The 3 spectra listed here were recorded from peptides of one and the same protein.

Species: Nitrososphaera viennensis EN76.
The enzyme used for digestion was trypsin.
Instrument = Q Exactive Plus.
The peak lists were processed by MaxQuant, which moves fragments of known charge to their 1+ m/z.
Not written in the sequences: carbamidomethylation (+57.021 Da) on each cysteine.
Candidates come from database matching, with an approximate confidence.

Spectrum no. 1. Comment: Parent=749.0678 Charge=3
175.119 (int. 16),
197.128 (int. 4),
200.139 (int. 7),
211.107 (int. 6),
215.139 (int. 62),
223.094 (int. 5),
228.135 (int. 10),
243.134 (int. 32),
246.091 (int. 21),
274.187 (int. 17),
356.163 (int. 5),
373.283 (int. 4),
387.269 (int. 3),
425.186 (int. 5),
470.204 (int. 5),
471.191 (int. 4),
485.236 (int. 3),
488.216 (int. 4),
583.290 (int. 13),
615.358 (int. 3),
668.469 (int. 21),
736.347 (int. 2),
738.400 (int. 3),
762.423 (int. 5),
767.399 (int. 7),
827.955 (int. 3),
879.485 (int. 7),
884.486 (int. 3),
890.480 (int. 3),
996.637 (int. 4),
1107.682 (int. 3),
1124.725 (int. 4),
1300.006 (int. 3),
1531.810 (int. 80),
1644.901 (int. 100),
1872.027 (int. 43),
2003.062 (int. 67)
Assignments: y1 +R at 175.119, y2 +V at 274.187, y3 +L at 387.269, y5 +NN at 615.358, y6 +F at 762.423, y7 +Q at 890.480, y12 at 1531.810, y13 +I at 1644.901, y14++ +I at 879.485, y15 +N at 1872.027, y16 +M at 2003.062, b2 +EL at 243.134, b4 +MN at 488.216, b8 at 884.486, b3-H2O at 356.163, b4-H2O at 470.204, b4-NH3 at 471.191, b5-H2O at 583.290, a2 at 215.139, internal-NI-CO at 200.139, internal-NI at 228.135, internal-MN at 246.091
Putative peptide: ELMNIIGIREWQFNNLVR (99%)

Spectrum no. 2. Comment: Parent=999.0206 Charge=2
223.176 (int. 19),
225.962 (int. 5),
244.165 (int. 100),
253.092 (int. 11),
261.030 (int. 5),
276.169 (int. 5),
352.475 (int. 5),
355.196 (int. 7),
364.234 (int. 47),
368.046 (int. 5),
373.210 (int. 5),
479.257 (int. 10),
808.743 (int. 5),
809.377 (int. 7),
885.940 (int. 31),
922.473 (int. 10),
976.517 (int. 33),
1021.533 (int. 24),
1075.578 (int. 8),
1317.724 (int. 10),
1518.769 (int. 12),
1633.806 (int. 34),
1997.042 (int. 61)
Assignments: y2 +PK at 244.165, y3 +E at 373.210, y8 at 976.517, y9 +V at 1075.578, y11 +EL at 1317.724, y13 +SN at 1518.769, y14 +D at 1633.806, y15++ +H at 885.940, b3 +LLH at 364.234, b4 +D at 479.257, b7 +SNE at 809.377, b8 +L at 922.473, b9 +V at 1021.533, y3-H2O at 355.196, prec at 1997.042, internal-HD at 253.092
Putative peptide: LLHDSNELVFQNLTEPK (99%)

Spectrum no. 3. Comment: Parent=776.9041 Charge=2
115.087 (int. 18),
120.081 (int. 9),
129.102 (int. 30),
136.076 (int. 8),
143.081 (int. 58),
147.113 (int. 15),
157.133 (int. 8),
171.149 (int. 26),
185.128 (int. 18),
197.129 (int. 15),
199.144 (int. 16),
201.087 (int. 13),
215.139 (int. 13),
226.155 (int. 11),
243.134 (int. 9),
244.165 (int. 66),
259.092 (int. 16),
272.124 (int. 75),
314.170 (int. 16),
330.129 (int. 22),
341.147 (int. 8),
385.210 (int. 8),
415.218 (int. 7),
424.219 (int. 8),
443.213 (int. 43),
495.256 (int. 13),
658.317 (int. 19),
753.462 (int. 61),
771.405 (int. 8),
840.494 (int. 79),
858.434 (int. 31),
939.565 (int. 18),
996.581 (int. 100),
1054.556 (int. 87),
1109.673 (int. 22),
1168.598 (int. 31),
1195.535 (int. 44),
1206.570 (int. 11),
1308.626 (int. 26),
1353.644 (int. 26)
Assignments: y1 +K at 147.113, y3 +NY at 424.219, y4 +A at 495.256, y5 +Y at 658.317, y6 +L at 771.405, y7 +S at 858.434, y9 +PV at 1054.556, y10 +N at 1168.598, b2 +AA at 143.081, b3 +E at 272.124, b4 +I at 385.210, y1-H2O at 129.102, a2 at 115.087, internal-AEI at 314.170, immonium Y at 136.076
Putative peptide: AAEINPVSLYANYK (99%)

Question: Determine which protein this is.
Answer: Putative transcriptional regulator (NVIE_001130, A0A060HFZ8).

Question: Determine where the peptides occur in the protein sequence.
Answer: ELMNIIGIREWQFNNLVR (21-38), LLHDSNELVFQNLTEPK (76-92), AAEINPVSLYANYK (655-668).

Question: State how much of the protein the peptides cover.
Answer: Of 676 residues, they cover 49 (7%).